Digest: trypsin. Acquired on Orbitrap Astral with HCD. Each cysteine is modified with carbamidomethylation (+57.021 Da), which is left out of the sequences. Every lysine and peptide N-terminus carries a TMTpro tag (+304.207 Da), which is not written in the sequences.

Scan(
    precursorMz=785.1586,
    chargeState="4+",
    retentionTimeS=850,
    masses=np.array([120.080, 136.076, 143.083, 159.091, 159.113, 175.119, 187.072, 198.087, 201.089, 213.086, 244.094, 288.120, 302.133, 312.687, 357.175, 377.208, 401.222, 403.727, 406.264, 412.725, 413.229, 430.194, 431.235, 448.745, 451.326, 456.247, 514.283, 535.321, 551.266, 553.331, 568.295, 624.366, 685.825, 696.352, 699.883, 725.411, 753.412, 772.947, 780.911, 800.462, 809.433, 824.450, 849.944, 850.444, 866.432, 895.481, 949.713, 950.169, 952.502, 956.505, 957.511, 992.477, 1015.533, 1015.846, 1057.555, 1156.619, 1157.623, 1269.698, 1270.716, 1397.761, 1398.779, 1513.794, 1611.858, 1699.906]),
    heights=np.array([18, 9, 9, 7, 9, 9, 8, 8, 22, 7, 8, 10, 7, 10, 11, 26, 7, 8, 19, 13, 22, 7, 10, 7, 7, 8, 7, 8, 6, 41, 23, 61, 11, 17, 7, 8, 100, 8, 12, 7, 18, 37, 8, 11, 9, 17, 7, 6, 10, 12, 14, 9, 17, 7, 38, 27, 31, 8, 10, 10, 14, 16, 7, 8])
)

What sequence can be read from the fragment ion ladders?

The 4+ precursor ion, m/z 785.1586, has neutral mass 3136.605 Da.

y series, C-terminal end first, starting from the mass of water plus a proton (19.018):
y1 175.119: +156.101 = R
y3 431.235: +256.116 = perhaps Q + Q
y4 568.295: +137.060 = H
y5 696.352: +128.057 = Q
y6 809.433: +113.081 = L/I
y7 956.505: +147.072 = F
y8 1057.555: +101.050 = T
y9 1156.619: +99.064 = V
y10 1269.698: +113.079 = L/I
y11 1397.761: +128.063 = Q
y13 1611.858: +214.097 = a gap, perhaps D + V
Step from the final y ion to the whole peptide (MH+): 1525.75 = an unresolved gap

Starting from a proton (1.007), the b series reads from the N-terminus:
b1 406.264: +405.257 = T with the terminal +304.21
b2 553.331: +147.067 = F
b3 624.366: +71.035 = A
b4 753.412: +129.046 = E
b5 824.450: +71.038 = A
b6 895.481: +71.031 = A
b7 952.502: +57.021 = G

From b 952.502, y 1611.858 and the neutral mass: 574.26 = an unresolved gap

Combined: TFAEAAG<gap 574.26><gap 214.097>QLVTFLQH<gap 256.116>R. These steps give only the mass of each gap. Mass does not tell L from I, so L stands for either.

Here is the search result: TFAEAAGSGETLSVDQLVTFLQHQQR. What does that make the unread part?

574.26 = SGETLS (calculated 574.260)
214.097 = VD (calculated 214.095)
256.116 = QQ (calculated 256.117)
The peptide's calculated mass is 3136.611 Da.

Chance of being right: 0.99
Matched peaks: immonium F = 120.080, internal AA = 143.083, y1 = 175.119, internal GE = 187.072, internal DQ = 244.094, internal GET = 288.120, internal SVD = 302.133, internal DQL = 357.175, b1 = 406.264, internal SVDQ = 430.194, y3 = 431.235, internal VDQL = 456.247, b2-H2O = 535.321, y4-NH3 = 551.266, b2 = 553.331, y4 = 568.295, b3 = 624.366, y5 = 696.352, a4 = 725.411, b4 = 753.412, p-NH3^4+ = 780.911, y6 = 809.433, b5 = 824.450, y14^2+ = 849.944, y14^2+ isotope = 850.444, b6 = 895.481, b7 = 952.502, y7 = 956.505, y7 isotope = 957.511, y8 = 1057.555, y9 = 1156.619, y9 isotope = 1157.623, y10 = 1269.698, y11 = 1397.761, y13 = 1611.858